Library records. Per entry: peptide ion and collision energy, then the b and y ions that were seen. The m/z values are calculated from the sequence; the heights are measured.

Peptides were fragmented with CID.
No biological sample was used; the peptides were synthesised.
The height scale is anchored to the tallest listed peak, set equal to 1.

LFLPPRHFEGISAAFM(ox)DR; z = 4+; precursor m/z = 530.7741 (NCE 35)
175.119:0.02 y1+
219.094:0.03 y3++
261.160:0.08 b2+
290.146:0.10 y2+
292.628:0.36 y4++
328.147:0.26 y5++
363.666:0.04 y6++
374.244:0.03 b3+
398.885:0.03 b10+++
407.182:0.08 y7++
431.258:0.02 b7++
437.181:0.46 y3+
463.724:0.01 y8++
465.591:0.09 b12+++
471.297:0.01 b4+
489.270:0.14 b13+++
492.234:0.01 y9++
504.793:0.02 b8++
512.949:0.46 b14+++
518.249:0.01 y13+++
561.972:0.05 b15+++
582.951:0.13 y15+++
584.250:0.68 y4+
597.825:0.04 b10++
610.984:0.16 b16+++
620.646:0.21 y16+++
630.290:0.01 y11++
649.326:0.02 b17+++
654.367:0.10 b11++
655.287:0.28 y5+
669.668:0.04 y17+++
697.883:0.19 b12++
698.819:0.05 y12++
724.450:0.58 b6+
726.324:0.04 y6+
733.401:0.83 b13++
768.920:1.00 b14++
813.356:0.02 y7+
842.454:0.10 b15++

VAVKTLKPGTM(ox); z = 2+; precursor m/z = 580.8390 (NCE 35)
166.053:0.01 y1+
171.113:0.01 b2+
267.101:0.02 y2+
270.181:0.03 b3+
331.681:0.03 y6++
398.276:0.05 b4+
421.175:0.36 y4+
446.252:0.14 y8++
495.786:0.18 y9++
498.316:0.05 b10++
499.324:0.13 b5+
531.305:0.12 y10++
549.270:1.00 y5+
612.408:0.13 b6+
662.354:0.16 y6+
740.503:0.11 b7+
763.402:0.48 y7+
837.556:0.01 b8+
891.497:0.12 y8+
990.565:0.03 y9+
995.625:0.07 b10+

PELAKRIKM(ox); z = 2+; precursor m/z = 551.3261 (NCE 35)
166.053:0.03 y1+
227.103:0.09 b2+
294.148:0.05 y2+
340.187:0.09 b3+
346.218:0.06 y5++
381.736:0.02 y6++
404.756:0.06 b7++
407.232:0.05 y3+
411.224:0.05 b4+
438.278:0.45 y7++
468.803:1.00 b8++
502.800:0.18 y8++
539.319:0.05 b5+
563.333:0.09 y4+
691.428:0.17 y5+
695.420:0.06 b6+
762.465:0.11 y6+
808.504:0.05 b7+
875.549:0.11 y7+
936.599:0.09 b8+

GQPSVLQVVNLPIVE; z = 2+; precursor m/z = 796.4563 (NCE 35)
247.129:0.08 y2+
457.266:0.72 y4+
469.241:0.07 b5+
570.350:0.18 y5+
582.325:0.12 b6+
684.393:0.53 y6+
710.383:0.40 b7+
783.461:0.42 y7+
809.452:0.27 b8+
882.529:0.33 y8+
908.520:0.66 b9+
1010.588:0.16 y9+
1022.563:0.19 b10+
1123.672:0.15 y10+
1135.647:1.00 b11+
1222.741:0.04 y11+
1232.700:0.01 b12+
1345.784:0.20 b13+

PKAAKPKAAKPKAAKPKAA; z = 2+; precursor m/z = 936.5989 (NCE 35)
297.192:0.06 b3+
368.229:0.09 b4+
386.240:0.11 y4+
496.324:0.36 b5+
514.335:0.03 y5+
644.417:0.03 b13++
656.409:0.07 y7+
679.935:0.06 b14++
688.940:0.10 y14++
721.472:0.19 b7+
743.983:0.48 b15++
788.506:0.09 y16++
792.509:0.09 b8+
824.025:0.43 y17++
856.557:0.40 b17++
863.546:0.26 b9+
881.557:0.29 y9+
888.073:0.47 y18++
892.075:1.00 b18++
991.641:0.36 b10+
1088.694:0.07 b11+
1151.726:0.04 y12+
1216.789:0.03 b12+
1287.826:0.08 b13+
1358.863:0.22 b14+
1376.874:0.58 y14+
1486.958:0.53 b15+
1504.969:0.03 y15+
1647.043:0.02 y17+

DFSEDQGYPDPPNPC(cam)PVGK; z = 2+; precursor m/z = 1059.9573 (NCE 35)
400.255:0.04 y4+
594.204:0.04 b5+
657.339:0.13 y6+
722.263:0.04 b6+
763.359:0.02 y14++
771.382:0.02 y7+
779.284:0.05 b7+
820.872:0.02 y15++
868.435:0.02 y8+
885.394:0.02 y16++
928.910:0.06 y17++
942.348:0.65 b8+
965.487:0.90 y9+
1002.444:0.01 y18++
1039.400:0.02 b9+
1080.514:0.02 y10+
1154.427:0.26 b10+
1177.567:1.00 y11+
1340.630:0.06 y12+
1397.652:0.11 y13+
1462.576:0.08 b13+
1719.659:0.03 b15+
1915.780:0.04 b17+

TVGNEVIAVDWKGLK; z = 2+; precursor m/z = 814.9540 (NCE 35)
260.197:0.01 y2+
317.218:0.08 y3+
372.188:0.02 b4+
423.248:0.02 y7++
445.313:0.07 y4+
458.766:0.02 y8++
501.230:0.08 b5+
515.308:0.02 y9++
564.842:0.22 y10++
600.299:0.13 b6+
629.364:0.02 y11++
631.393:0.47 y5+
656.848:0.04 b12++
685.359:0.06 b13++
686.385:0.17 y12++
713.383:0.15 b7+
714.896:0.93 y13++
741.901:0.12 b14++
746.420:0.49 y6+
764.430:0.12 y14++
784.420:0.27 b8+
845.488:0.33 y7+
883.488:0.12 b9+
916.525:0.92 y8+
998.515:0.15 b10+
1029.609:1.00 y9+
1128.678:0.44 y10+
1184.595:0.03 b11+
1257.720:0.10 y11+
1312.690:0.03 b12+
1369.711:0.03 b13+
1371.763:0.02 y12+
1428.785:0.13 y13+
1482.795:0.20 b14+

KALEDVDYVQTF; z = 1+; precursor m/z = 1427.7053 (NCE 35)
442.266:0.01 b4+
557.293:0.08 b5+
656.361:0.15 b6+
657.324:0.02 y5+
771.388:0.37 b7+
772.351:0.03 y6+
871.420:0.02 y7+
934.452:0.32 b8+
1033.520:1.00 b9+
1115.489:0.02 y9+
1161.579:0.54 b10+
1228.573:0.02 y10+
1262.626:0.53 b11+
1299.610:0.02 y11+

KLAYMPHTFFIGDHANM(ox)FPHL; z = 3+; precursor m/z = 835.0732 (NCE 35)
269.161:0.04 y2+
313.223:0.02 b3+
366.214:0.12 y3+
471.747:0.03 b8++
476.287:0.05 b4+
491.732:0.11 y8++
513.282:0.06 y4+
545.281:0.03 b9++
549.245:0.01 y9++
577.756:0.06 y10++
607.327:0.21 b5+
618.815:0.05 b10++
634.298:0.05 y11++
660.317:0.03 y5+
675.357:0.04 b11++
703.868:0.03 b12++
704.380:0.11 b6+
707.832:0.05 y12++
761.382:0.13 b13++
774.360:0.10 y6+
781.366:0.12 y13++
841.439:0.02 b7+
845.397:0.07 y7+
865.430:0.10 b15++
900.420:0.08 y15++
922.451:0.03 b16++
942.487:0.03 b8+
948.946:1.00 y16++
982.456:0.10 y8+
995.969:0.13 b17++
1014.466:0.26 y17++
1069.503:0.35 b18++
1089.555:0.03 b9+
1095.998:0.28 y18++
1097.483:0.18 y9+
1118.029:0.03 b19++
1131.517:0.52 y19++
1154.505:0.10 y10+
1188.059:0.34 y20++
1236.623:0.03 b10+
1267.589:0.04 y11+
1349.708:0.02 b11+
1414.657:0.02 y12+
1521.756:0.03 b13+
1662.773:0.01 y14+

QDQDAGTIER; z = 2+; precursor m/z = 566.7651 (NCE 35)
175.119:0.01 y1+
244.093:0.01 b2+
304.162:0.06 y2+
372.151:0.01 b3+
417.246:0.06 y3+
487.178:0.01 b4+
518.293:0.04 y4+
558.215:1.00 b5+
575.315:0.19 y5+
646.352:0.07 y6+
761.379:0.06 y7+
889.437:0.03 y8+